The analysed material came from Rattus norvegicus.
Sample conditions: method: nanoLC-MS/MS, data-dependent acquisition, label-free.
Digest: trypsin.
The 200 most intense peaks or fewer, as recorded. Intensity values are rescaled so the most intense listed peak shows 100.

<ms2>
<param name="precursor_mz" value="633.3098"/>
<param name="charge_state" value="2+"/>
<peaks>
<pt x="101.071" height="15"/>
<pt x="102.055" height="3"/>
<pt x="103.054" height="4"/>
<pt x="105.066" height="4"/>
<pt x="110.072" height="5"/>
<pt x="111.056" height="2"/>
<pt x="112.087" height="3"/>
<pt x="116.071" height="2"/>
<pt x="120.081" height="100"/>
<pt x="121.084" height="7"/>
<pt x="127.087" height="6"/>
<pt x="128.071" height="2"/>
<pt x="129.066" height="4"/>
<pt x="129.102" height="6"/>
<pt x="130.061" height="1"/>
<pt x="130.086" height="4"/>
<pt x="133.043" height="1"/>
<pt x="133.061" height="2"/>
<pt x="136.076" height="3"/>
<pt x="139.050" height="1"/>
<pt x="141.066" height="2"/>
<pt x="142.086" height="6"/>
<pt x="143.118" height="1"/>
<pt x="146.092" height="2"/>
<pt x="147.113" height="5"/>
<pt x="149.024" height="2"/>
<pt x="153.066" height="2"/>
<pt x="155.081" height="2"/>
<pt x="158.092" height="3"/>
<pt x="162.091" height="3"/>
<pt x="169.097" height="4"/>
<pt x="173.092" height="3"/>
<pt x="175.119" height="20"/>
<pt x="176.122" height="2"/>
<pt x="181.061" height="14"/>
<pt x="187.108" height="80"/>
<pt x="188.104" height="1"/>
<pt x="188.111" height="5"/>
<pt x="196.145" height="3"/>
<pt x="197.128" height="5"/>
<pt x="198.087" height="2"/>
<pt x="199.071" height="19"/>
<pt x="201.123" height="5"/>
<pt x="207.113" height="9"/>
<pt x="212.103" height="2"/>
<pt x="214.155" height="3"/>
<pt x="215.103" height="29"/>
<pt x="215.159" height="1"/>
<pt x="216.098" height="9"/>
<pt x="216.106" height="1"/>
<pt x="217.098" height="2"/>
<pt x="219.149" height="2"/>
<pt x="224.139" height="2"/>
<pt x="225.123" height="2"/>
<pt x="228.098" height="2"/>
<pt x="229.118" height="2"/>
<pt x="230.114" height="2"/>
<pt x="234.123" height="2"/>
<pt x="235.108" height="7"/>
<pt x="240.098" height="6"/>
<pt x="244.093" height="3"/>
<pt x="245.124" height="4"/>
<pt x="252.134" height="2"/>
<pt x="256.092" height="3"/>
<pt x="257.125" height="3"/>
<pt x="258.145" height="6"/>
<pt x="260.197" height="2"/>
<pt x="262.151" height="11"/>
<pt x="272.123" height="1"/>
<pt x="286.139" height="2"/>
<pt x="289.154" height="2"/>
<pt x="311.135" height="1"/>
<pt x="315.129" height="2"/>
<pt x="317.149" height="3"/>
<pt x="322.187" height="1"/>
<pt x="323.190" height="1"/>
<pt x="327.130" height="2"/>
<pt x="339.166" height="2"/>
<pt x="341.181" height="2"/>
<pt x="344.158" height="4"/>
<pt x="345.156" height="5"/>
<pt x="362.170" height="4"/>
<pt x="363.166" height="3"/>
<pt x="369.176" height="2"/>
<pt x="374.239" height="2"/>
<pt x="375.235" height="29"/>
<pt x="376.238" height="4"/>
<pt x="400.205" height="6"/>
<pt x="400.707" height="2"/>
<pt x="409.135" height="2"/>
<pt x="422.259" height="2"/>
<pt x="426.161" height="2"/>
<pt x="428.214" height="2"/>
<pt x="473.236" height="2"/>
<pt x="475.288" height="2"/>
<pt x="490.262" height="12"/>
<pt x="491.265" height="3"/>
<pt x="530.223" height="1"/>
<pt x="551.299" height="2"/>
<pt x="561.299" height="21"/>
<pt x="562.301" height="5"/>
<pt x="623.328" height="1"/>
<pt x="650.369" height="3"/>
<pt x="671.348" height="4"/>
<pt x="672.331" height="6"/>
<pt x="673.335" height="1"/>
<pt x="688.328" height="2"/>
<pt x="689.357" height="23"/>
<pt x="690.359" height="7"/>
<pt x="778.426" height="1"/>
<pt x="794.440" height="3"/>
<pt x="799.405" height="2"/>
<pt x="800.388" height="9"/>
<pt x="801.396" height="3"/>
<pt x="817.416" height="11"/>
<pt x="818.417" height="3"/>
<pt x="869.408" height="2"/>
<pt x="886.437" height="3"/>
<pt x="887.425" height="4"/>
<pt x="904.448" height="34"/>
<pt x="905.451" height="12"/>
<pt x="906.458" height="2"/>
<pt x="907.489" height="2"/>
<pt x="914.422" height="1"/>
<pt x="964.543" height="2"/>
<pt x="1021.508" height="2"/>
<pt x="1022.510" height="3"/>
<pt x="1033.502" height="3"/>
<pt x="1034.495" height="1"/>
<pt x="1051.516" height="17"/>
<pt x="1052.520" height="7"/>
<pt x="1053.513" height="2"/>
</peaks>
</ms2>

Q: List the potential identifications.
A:
#1 DVFSQQADLSR (0.99)

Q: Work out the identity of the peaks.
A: 120.081 immonium F | 187.108 a2 | 904.448 y8 | 215.103 b2 | 375.235 y3 | 689.357 y6 | 561.299 y5 | 175.119 y1 | 1051.516 y9 | 101.071 immonium Q | 905.451 y8 M+1 | 490.262 y4 | 817.416 y7 | 262.151 y2 | 800.388 y7-17 | 207.113 internal FS-28 | 216.098 internal SQ | 1052.520 y9 M+1 | 235.108 internal FS | 121.084 immonium F M+1 | 690.359 y6 M+1 | 672.331 y6-17 | 400.205 y7-18^2 | 188.111 a2 M+1 | 345.156 internal FSQ-18 | 562.301 y5 M+1 | 201.123 internal LS | 362.170 b3 | 344.158 b3-18 | 245.124 y2-17 | 376.238 y3 M+1 | 671.348 y6-18 | 887.425 y8-17 | 158.092 y1-17 | 818.417 y7 M+1 | 363.166 internal FSQ | 886.437 y8-18 | 112.087 immonium R-17 | 801.396 y7-17 M+1 | 257.125 internal QQ | 491.265 y4 M+1 | 1033.502 y9-18 | 799.405 y7-18 | 400.707 y7-18^2 M+1 | 217.098 internal FS-18 | 315.129 internal QAD | 229.118 internal DL | 198.087 internal SQ-18 | 906.458 y8 M+2 | 428.214 internal QADL | 176.122 y1 M+1 | 473.236 y4-17 | 216.106 b2 M+1 | 673.335 y6-17 M+1 | 188.104 internal SQ-28